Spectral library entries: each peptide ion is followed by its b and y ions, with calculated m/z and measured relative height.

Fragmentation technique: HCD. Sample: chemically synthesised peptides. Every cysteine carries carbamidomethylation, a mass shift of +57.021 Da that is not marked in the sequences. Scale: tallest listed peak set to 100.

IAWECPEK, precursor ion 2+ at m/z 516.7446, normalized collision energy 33
147.113 21 y1
185.128 34 b2
276.155 5 y2
371.208 2 b3
373.208 73 y3
424.684 4 y6(2+)
500.250 2 b4
533.239 52 y4
662.281 41 y5
848.361 100 y6
919.398 81 y7

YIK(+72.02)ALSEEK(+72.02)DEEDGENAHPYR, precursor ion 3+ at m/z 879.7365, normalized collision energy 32
175.119 30 y1
277.155 15 b2
286.651 1 y4(2+)
331.200 1 b5(2+)
338.182 8 y2
435.235 100 y3
439.237 3 b7(2+)
472.223 4 y8(2+)
477.271 45 b3
529.736 2 y9(2+)
548.308 31 b4
572.294 21 y4
643.331 6 y5
658.779 8 y11(2+)
661.392 7 b5
716.292 6 y12(2+)
757.374 4 y6
816.350 10 y13(2+)
886.417 2 y7
943.438 23 y8
945.393 6 y15(2+)
988.909 18 y16(2+)
1045.451 23 y17(2+)
1058.465 13 y9
1080.969 35 y18(2+)
1150.514 1 b19(2+)
1181.027 11 y19(2+)
1187.508 9 y10
1237.570 2 y20(2+)
1316.550 2 y11
1431.577 8 y12
1631.693 3 y13

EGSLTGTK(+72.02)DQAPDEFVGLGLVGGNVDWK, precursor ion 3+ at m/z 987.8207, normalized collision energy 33
147.113 18 y1
187.071 5 b2
274.103 11 b3
333.192 34 y2
387.187 7 b4
448.219 22 y3
545.257 12 b6
718.352 25 y6
775.373 73 y7
874.442 37 y8
961.447 7 b9
987.526 10 y9
987.968 100 b19(2+)
1044.547 45 y10
1089.506 9 b10
1160.543 31 b11
1208.087 12 b24(2+)
1209.103 9 y22(2+)
1214.653 21 y12
1501.665 10 b14

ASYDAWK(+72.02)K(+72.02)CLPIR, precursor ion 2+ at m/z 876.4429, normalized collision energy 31
175.119 67 y1
385.256 100 y3
429.747 6 y6(2+)
437.167 20 b4
498.340 14 y4
508.204 20 b5
622.845 1 y8(2+)
694.283 2 b6
715.877 5 y10(2+)
732.845 7 b11(2+)

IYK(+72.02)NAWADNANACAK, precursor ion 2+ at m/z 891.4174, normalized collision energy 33
147.113 56 y1
218.150 35 y2
277.155 29 b2
477.271 100 b3
591.314 16 b4
662.351 39 b5

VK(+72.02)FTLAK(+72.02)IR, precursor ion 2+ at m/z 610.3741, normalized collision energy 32
175.119 28 y1
288.203 8 y2
300.192 55 b2
336.724 1 y5(2+)
447.260 4 b3
488.319 13 y3
548.308 4 b4
559.356 21 y4
560.840 7 y8(2+)
661.392 2 b5
672.440 16 y5
773.488 50 y6
920.556 100 y7
1120.672 5 y8

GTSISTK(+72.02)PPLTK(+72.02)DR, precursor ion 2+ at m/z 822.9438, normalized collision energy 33
159.076 2 b2
175.119 6 y1
246.108 2 b3
290.146 1 y2
359.193 4 b4
446.225 2 b5
449.753 8 y7(2+)
490.262 1 y3
547.272 1 b6
549.811 1 y8(2+)
591.310 2 y4
700.393 1 y11(2+)
704.394 1 y5
747.388 1 b7
801.446 8 y6
898.499 100 y7
1098.615 11 y8
1199.663 11 y9
1286.695 21 y10
1399.779 1 y11
1486.811 1 y12